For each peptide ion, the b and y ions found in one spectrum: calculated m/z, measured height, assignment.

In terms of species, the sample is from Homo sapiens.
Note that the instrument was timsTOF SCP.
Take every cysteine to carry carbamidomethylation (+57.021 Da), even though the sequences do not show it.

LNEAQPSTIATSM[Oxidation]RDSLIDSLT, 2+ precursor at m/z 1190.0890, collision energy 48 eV
556.273 100.00 "b5"
357.177 82.67 "b3"
740.357 63.62 "b7"
428.214 50.39 "b4"
954.489 43.80 "b9"
548.293 35.55 "y5"

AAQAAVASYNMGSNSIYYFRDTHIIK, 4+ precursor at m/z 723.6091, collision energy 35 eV
413.214 100.00 "b5"
1190.573 87.35 "y20 2+"
510.340 80.76 "y4"
1111.539 73.63 "y18 2+"
907.465 68.12 "y15 2+"
342.177 67.04 "b4"
596.827 66.50 "y9 2+"
1155.055 65.92 "y19 2+"
1030.007 63.18 "y17 2+"
835.438 57.71 "y13 2+"
670.352 56.59 "b8"
271.140 56.05 "b3"
1222.552 53.86 "b13"
512.283 52.73 "b6"
778.417 48.90 "y12 2+"
972.985 48.90 "y16 2+"
878.954 46.14 "y14 2+"
611.388 45.61 "y5"
1240.107 37.92 "y21 2+"
833.415 31.32 "b9"
1029.584 19.23 "y8"
734.901 18.68 "y11 2+"
947.458 17.03 "b10"
583.320 14.28 "b7"
1191.545 4.94 "b22 2+"

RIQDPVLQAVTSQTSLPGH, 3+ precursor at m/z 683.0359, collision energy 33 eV
513.764 100.00 "y10 2+"
411.745 71.34 "b7 2+"
511.293 63.96 "b9 2+"
709.399 61.04 "b6"
398.251 50.73 "b3"
513.278 50.73 "b4"
510.267 45.58 "y5"
950.542 44.85 "b8"
423.235 30.88 "y4"

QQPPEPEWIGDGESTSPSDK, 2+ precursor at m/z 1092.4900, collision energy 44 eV
257.124 100.00 "b2"
446.225 90.43 "y4"
451.230 83.84 "b4"
580.273 71.34 "b5"
1105.531 70.61 "b9"
354.177 63.23 "b3"
533.257 57.37 "y5"
1192.533 42.65 "y12"
1022.427 41.19 "y10"
1079.449 41.19 "y11"
907.400 7.35 "y9"
992.447 6.62 "b8"

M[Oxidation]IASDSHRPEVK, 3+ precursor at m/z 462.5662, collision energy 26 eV
563.286 100.00 "y10 2+"
426.738 42.94 "y7 2+"
332.164 29.52 "b3"
484.251 27.54 "y8 2+"
620.293 26.88 "b11 2+"
570.759 26.66 "b10 2+"
527.767 24.45 "y9 2+"
628.378 23.79 "y5"
261.127 23.13 "b2"
383.222 21.80 "y6 2+"
246.181 19.82 "y2"
765.437 18.07 "y6"
472.277 17.85 "y4"
619.828 16.74 "y11 2+"
852.469 9.25 "y7"

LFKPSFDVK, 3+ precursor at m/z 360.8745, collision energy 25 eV
361.208 100.00 "y3"
246.181 94.73 "y2"
595.309 86.47 "y5"
692.361 80.47 "y6"
410.732 78.17 "y7 2+"
508.277 37.60 "y4"

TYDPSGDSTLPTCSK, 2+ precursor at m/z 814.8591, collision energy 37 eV
265.118 100.00 "b2"
380.145 85.60 "b3"
592.276 78.81 "y5"
394.175 71.19 "y3"
564.230 63.62 "b5"
1249.573 46.97 "y12"
234.145 40.92 "y2"
736.278 40.92 "b7"
893.440 36.35 "y8"
823.310 31.05 "b8"
806.408 30.30 "y7"
1065.488 14.39 "y10"

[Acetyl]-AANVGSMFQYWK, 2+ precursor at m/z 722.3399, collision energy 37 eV
455.225 100.00 "b5"
496.255 80.18 "y3"
299.135 69.04 "b3"
398.203 60.30 "b4"
1046.476 59.52 "y8"
624.314 56.35 "y4"

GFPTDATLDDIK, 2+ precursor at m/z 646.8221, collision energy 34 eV
690.309 100.00 "b7"
890.447 80.13 "y8"
375.224 72.07 "y3"
260.197 63.96 "y2"
490.251 62.50 "y4"
803.393 58.84 "b8"
704.383 58.11 "y6"
991.494 52.20 "y9"
603.335 51.46 "y5"
1088.547 35.30 "y10"
775.420 13.96 "y7"